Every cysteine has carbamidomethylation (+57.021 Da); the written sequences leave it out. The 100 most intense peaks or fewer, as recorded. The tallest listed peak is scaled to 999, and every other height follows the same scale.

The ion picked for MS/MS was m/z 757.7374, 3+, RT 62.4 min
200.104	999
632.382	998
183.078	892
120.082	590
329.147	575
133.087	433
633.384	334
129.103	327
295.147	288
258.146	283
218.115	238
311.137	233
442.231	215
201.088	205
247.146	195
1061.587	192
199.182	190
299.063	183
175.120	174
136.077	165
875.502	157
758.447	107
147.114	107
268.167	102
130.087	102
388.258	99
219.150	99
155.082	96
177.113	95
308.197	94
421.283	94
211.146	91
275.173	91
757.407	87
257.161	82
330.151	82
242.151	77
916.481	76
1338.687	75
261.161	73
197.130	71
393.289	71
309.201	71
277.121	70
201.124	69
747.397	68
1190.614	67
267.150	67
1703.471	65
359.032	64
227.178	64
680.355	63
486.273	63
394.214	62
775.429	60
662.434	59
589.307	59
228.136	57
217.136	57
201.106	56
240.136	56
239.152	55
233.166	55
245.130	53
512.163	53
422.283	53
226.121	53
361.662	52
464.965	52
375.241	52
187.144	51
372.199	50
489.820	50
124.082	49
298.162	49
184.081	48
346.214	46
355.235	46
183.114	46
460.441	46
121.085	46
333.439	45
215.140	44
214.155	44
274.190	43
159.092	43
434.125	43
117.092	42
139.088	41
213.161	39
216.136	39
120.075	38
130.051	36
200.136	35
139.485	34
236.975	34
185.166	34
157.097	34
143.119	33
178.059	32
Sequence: [+42.0106]-SAQLFFVVFEWKDPFIQK
Confidence in the match: very high
Modified residues: acetylation on the N-terminus
Elemental formula: C113H159N23O27
Error: +5.6 ppm
Explained intensity: 65%
Taxon: Homo sapiens
Order not fixed by the main ion series: F6-F9, K12-D13
Fragment ions:
mz,ion
200.104,int. AQ
632.382,y5
183.078,b2-H2O
120.082,F immonium
329.147,b3
633.384,y5 13C
129.103,y1-H2O
295.147,int. FF
258.146,y2-NH3
311.137,b3-H2O
442.231,b4
201.088,b2
247.146,int. FV
1061.587,y8
875.502,y7
147.114,y1
268.167,y4++
130.087,y1-NH3
388.258,y3
219.150,int. FV-CO
275.173,y2
257.161,y2-H2O
330.151,b3 13C
242.151,int. QL
261.161,int. LF
277.121,int. FE
1190.614,y9
267.150,int. FF-CO
486.273,int. PFIQ
394.214,int. FFV
589.307,b5
217.136,int. PF-CO
201.106,int. AQ 13C
233.166,int. LF-CO
245.130,int. PF
184.081,b2-H2O 13C
346.214,int. FVV
121.085,F immonium 13C
214.155,int. QL-CO
159.092,W immonium
130.051,b1

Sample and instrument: The sample derives from Homo sapiens. The enzyme used for digestion was trypsin. For these spectra the fragmentation method was HCD.